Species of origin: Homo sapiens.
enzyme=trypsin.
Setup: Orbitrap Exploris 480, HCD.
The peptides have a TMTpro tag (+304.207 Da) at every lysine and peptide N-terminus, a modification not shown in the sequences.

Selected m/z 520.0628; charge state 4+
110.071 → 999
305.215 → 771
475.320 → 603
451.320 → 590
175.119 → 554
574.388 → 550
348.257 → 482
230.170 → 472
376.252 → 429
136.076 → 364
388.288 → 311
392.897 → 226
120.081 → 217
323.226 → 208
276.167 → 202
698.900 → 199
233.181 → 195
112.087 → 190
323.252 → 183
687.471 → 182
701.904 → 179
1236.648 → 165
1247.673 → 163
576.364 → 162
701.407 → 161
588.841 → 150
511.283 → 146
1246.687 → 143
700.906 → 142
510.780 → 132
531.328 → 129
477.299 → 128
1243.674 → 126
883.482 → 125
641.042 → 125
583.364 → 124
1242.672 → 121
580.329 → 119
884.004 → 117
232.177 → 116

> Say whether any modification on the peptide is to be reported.
No, none.

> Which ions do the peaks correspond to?
451.32 is y1, 531.33 is y7++, 588.84 is y8++, 392.90 is y8+++, 376.25 is b1, 475.32 is b2, 574.39 is b3, 687.47 is b4, 580.33 is y8-NH3++, 348.26 is a1, 112.09 is immonium R-NH3, 305.22 is intact tag

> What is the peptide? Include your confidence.
AVVIVDDRGRPSGK 0.99